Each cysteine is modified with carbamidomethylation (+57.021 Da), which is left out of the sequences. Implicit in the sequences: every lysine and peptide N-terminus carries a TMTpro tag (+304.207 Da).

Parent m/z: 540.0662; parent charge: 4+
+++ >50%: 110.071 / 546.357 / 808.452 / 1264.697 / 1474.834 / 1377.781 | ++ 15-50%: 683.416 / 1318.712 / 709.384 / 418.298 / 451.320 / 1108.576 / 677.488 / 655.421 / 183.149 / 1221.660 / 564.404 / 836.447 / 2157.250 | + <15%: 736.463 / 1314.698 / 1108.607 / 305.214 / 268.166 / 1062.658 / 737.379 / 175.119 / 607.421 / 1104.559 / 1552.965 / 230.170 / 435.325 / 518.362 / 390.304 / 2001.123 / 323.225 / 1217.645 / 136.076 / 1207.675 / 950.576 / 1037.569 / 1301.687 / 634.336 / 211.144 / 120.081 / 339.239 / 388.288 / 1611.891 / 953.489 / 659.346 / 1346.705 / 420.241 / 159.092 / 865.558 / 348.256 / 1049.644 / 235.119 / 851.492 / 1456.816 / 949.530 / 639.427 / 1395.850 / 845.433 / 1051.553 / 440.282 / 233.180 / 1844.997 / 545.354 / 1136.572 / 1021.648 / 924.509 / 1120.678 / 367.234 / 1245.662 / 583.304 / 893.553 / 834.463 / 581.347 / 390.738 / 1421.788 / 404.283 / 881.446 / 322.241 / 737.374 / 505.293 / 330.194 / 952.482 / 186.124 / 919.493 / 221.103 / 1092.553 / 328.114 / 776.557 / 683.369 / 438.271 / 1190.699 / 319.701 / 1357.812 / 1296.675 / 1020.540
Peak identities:
175.119: y1
607.421: y2
736.463: y3
851.492: y4
1037.569: y5
1108.607: y6
1207.675: y7
1264.697: y8
1377.781: y9
1474.834: y10
1611.891: y11
418.298: b1
546.357: b2
683.416: b3
390.738: b4^2
893.553: b5
950.576: b6
1049.644: b7
1120.678: b8
1421.788: b10
834.463: y4-NH3
1020.540: y5-NH3
1456.816: y10-H2O
438.271: b5-H2O^2
390.304: a1
518.362: a2
655.421: a3
865.558: a5
1021.648: a7
2157.250: precursor
183.149: PL-CO internal
211.144: PL internal
235.119: HP internal
268.166: PLG internal
367.234: PLGV internal
110.071: imm. H
159.092: imm. W
305.214: cleaved tag
Candidate sequences: {"LQHPLGVAWDEKR": "99%"}
Mods: only the fixed ones | Monoisotopic mass: 2156.2352 Da | Precursor error: +0.3 ppm | Explained intensity: 56% | Bonds covered: 12 of 12 | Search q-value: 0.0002 | Measured neutral mass: 2156.236 Da | Residues the ladder does not order: none

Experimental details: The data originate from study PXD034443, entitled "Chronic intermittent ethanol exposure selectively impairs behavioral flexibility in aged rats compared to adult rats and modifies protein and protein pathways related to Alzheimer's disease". The biological source of the sample is Rattus norvegicus. Protein digestion was performed with trypsin. Analysis was carried out on Q Exactive HF.